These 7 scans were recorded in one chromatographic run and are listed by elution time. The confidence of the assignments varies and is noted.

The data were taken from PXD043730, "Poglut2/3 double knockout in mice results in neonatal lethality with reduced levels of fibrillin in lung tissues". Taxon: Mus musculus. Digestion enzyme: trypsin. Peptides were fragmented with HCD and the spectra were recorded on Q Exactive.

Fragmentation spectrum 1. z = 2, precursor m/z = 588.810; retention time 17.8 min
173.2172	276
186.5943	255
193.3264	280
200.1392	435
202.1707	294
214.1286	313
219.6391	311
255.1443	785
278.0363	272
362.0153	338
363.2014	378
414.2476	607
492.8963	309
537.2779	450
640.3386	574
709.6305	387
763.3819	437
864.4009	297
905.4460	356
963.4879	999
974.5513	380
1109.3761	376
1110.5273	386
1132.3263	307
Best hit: (cam)-RPPEPEAAPR (tentative, 40%)
Matched peaks:
173.2172	276	?
186.5943	255	?
193.3264	280	?
200.1392	435	?
202.1707	294	?
214.1286	313	b1
219.6391	311	?
255.1443	785	y2-NH3
278.0363	272	?
362.0153	338	?
363.2014	378	?
414.2476	607	y4
492.8963	309	?
537.2779	450	b4
640.3386	574	y6
709.6305	387	?
763.3819	437	b6
864.4009	297	?
905.4460	356	b8
963.4879	999	y9
974.5513	380	?
1109.3761	376	?
1110.5273	386	?
1132.3263	307	?

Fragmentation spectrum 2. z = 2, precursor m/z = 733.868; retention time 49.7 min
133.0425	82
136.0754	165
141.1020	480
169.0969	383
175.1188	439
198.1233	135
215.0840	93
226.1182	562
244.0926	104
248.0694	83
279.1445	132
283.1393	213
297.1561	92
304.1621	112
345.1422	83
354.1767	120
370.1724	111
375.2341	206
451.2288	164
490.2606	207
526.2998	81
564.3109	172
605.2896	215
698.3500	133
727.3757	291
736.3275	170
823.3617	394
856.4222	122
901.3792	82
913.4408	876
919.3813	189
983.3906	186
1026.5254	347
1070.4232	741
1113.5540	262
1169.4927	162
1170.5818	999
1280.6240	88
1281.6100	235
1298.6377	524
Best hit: APQGSLGEYLFER (firm, 99%)
Backbone bonds with an ion: 12 of 12
Matched peaks:
133.0425	82	?
136.0754	165	immonium Y
141.1020	480	a2
169.0969	383	b2
175.1188	439	y1
198.1233	135	internal PQ-CO
215.0840	93	?
226.1182	562	internal PQ
244.0926	104	?
248.0694	83	?
279.1445	132	b3-H2O
283.1393	213	internal PQG
297.1561	92	b3
304.1621	112	y2
345.1422	83	?
354.1767	120	b4
370.1724	111	internal PQGS
375.2341	206	?
451.2288	164	y3
490.2606	207	?
526.2998	81	?
564.3109	172	y4
605.2896	215	?
698.3500	133	y12++
727.3757	291	y5
736.3275	170	?
823.3617	394	?
856.4222	122	y6
901.3792	82	?
913.4408	876	y7
919.3813	189	?
983.3906	186	?
1026.5254	347	y8
1070.4232	741	?
1113.5540	262	y9
1169.4927	162	?
1170.5818	999	y10
1280.6240	88	y11-H2O
1281.6100	235	y11-NH3
1298.6377	524	y11

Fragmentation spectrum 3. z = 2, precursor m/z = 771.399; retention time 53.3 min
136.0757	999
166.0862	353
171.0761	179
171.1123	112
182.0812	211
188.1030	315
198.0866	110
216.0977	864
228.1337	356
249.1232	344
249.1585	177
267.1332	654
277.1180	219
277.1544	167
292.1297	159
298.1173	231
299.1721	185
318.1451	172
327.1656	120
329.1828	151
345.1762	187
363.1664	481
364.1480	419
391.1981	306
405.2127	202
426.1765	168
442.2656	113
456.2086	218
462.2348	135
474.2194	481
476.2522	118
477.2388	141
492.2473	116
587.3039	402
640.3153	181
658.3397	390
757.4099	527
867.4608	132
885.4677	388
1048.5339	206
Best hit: TDKELAVQYLNTF (firm, 99%)
Backbone bonds with an ion: 9 of 12
Matched peaks:
136.0757	999	immonium Y
166.0862	353	y1
171.0761	179	?
171.1123	112	internal AV
182.0812	211	?
188.1030	315	internal NT-CO
198.0866	110	internal NT-H2O
216.0977	864	internal NT
228.1337	356	internal VQ
249.1232	344	y2-H2O
249.1585	177	internal YL-CO
267.1332	654	y2
277.1180	219	?
277.1544	167	internal YL
292.1297	159	internal QY
298.1173	231	?
299.1721	185	internal AVQ
318.1451	172	?
327.1656	120	b3-H2O
329.1828	151	internal LNT
345.1762	187	b3
363.1664	481	y3-H2O
364.1480	419	y3-NH3
391.1981	306	internal VQY
405.2127	202	internal QYL
426.1765	168	?
442.2656	113	internal KELA
456.2086	218	b4-H2O
462.2348	135	internal AVQY
474.2194	481	b4
476.2522	118	y4-H2O
477.2388	141	y4-NH3
492.2473	116	internal YLNT
587.3039	402	b5
640.3153	181	?
658.3397	390	b6
757.4099	527	b7
867.4608	132	b8-H2O
885.4677	388	b8
1048.5339	206	b9

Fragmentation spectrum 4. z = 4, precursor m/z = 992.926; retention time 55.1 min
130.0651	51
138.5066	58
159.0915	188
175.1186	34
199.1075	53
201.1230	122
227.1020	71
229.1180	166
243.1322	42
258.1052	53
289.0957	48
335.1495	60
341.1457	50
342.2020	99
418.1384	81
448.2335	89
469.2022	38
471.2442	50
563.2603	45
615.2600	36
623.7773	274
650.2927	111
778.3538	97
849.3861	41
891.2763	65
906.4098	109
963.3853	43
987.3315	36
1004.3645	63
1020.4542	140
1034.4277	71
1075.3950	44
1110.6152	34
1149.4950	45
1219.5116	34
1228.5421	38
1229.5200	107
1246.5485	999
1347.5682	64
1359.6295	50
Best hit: DLIETC(cam)C(cam)AAGQQWAIDNDEC(cam)QEIPENGAQSDIC(cam)R picked at isotope +2 (firm, 98%)
Backbone bonds with an ion: 19 of 33
Matched peaks:
130.0651	51	?
138.5066	58	?
159.0915	188	immonium W
175.1186	34	y1
199.1075	53	internal PE-CO
201.1230	122	a2
227.1020	71	internal PE
229.1180	166	b2
243.1322	42	internal IE
258.1052	53	?
289.0957	48	internal C(cam)Q
335.1495	60	y2
341.1457	50	internal PEN
342.2020	99	b3
418.1384	81	internal EC(cam)Q
448.2335	89	y3
469.2022	38	internal PENGA
471.2442	50	b4
563.2603	45	y4
615.2600	36	y11-NH3++
623.7773	274	y11++
650.2927	111	y5
778.3538	97	y6
849.3861	41	y7
891.2763	65	?
906.4098	109	y8
963.3853	43	b8
987.3315	36	?
1004.3645	63	?
1020.4542	140	y9
1034.4277	71	b9
1075.3950	44	?
1110.6152	34	?
1149.4950	45	y10
1219.5116	34	b11
1228.5421	38	y11-H2O
1229.5200	107	y11-NH3
1246.5485	999	y11
1347.5682	64	b12
1359.6295	50	y12

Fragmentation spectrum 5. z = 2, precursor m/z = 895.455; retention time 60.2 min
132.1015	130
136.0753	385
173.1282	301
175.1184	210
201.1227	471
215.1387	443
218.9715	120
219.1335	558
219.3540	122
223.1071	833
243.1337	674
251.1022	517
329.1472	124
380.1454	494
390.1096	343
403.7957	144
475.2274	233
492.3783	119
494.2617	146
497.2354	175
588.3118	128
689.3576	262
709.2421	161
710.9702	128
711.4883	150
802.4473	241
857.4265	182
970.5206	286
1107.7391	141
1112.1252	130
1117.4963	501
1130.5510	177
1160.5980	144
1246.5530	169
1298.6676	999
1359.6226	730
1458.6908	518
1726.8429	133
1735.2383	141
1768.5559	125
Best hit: IETELRDIC(cam)NDVLSL (firm, 99%)
Backbone bonds with an ion: 7 of 14
Matched peaks:
132.1015	130	y1
136.0753	385	?
173.1282	301	?
175.1184	210	?
201.1227	471	y2-H2O
215.1387	443	a2
218.9715	120	?
219.1335	558	y2
219.3540	122	?
223.1071	833	?
243.1337	674	b2
251.1022	517	?
329.1472	124	internal NDV
380.1454	494	?
390.1096	343	internal C(cam)ND
403.7957	144	?
475.2274	233	?
492.3783	119	?
494.2617	146	?
497.2354	175	?
588.3118	128	?
689.3576	262	?
709.2421	161	?
710.9702	128	?
711.4883	150	?
802.4473	241	?
857.4265	182	?
970.5206	286	b8
1107.7391	141	?
1112.1252	130	?
1117.4963	501	?
1130.5510	177	b9
1160.5980	144	?
1246.5530	169	?
1298.6676	999	?
1359.6226	730	b11
1458.6908	518	b12
1726.8429	133	?
1735.2383	141	?
1768.5559	125	?

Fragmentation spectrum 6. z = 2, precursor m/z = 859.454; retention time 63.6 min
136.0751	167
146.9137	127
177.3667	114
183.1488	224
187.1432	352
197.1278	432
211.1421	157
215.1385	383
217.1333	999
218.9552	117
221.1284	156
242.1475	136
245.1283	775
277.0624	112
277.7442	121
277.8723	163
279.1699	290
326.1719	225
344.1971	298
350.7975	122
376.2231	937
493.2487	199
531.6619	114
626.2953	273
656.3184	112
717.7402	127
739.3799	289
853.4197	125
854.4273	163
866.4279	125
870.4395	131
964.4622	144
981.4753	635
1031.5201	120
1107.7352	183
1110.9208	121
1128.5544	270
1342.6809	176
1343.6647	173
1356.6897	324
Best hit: LTFPLDYHLNQPFL (tentative, 55%); or LTFPLDYHLNQPFI (speculative, 25%)
Leucine and isoleucine cannot be told apart here.
Matched peaks, taking the likeliest candidate:
136.0751	167	immonium Y
146.9137	127	?
177.3667	114	?
183.1488	224	?
187.1432	352	a2
197.1278	432	b2-H2O
211.1421	157	?
215.1385	383	b2
217.1333	999	?
218.9552	117	?
221.1284	156	?
242.1475	136	?
245.1283	775	?
277.0624	112	?
277.7442	121	?
277.8723	163	?
279.1699	290	y2
326.1719	225	internal PLD
344.1971	298	b3-H2O
350.7975	122	?
376.2231	937	y3
493.2487	199	internal HLNQ
531.6619	114	?
626.2953	273	internal PLDYH
656.3184	112	?
717.7402	127	?
739.3799	289	internal PLDYHL
853.4197	125	?
854.4273	163	?
866.4279	125	?
870.4395	131	?
964.4622	144	?
981.4753	635	?
1031.5201	120	y8
1107.7352	183	?
1110.9208	121	?
1128.5544	270	y9-H2O
1342.6809	176	b11
1343.6647	173	?
1356.6897	324	y11

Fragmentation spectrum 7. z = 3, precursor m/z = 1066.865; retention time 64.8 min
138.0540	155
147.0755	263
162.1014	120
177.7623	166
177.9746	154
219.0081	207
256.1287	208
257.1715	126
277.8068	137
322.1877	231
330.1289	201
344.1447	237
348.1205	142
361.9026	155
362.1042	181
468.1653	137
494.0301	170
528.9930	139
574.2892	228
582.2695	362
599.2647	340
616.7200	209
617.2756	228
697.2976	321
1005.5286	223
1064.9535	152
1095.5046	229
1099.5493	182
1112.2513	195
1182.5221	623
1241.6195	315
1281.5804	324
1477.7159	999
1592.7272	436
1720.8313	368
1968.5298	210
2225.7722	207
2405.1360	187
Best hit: SSVDDLVGIDYSLLKDPVVSNGNLDMEFR picked at isotope +1 (good, 90%)
Backbone bonds with an ion: 11 of 28
Matched peaks:
138.0540	155	?
147.0755	263	a2
162.1014	120	?
177.7623	166	?
177.9746	154	?
219.0081	207	?
256.1287	208	b3-H2O
257.1715	126	?
277.8068	137	?
322.1877	231	y2
330.1289	201	internal VDD
344.1447	237	internal DDL
348.1205	142	?
361.9026	155	?
362.1042	181	?
468.1653	137	?
494.0301	170	?
528.9930	139	?
574.2892	228	?
582.2695	362	y4
599.2647	340	b6-H2O
616.7200	209	?
617.2756	228	b6
697.2976	321	y5
1005.5286	223	?
1064.9535	152	?
1095.5046	229	y9
1099.5493	182	?
1112.2513	195	?
1182.5221	623	y10
1241.6195	315	y22++
1281.5804	324	y11
1477.7159	999	b14
1592.7272	436	y14
1720.8313	368	b16
1968.5298	210	?
2225.7722	207	?
2405.1360	187	?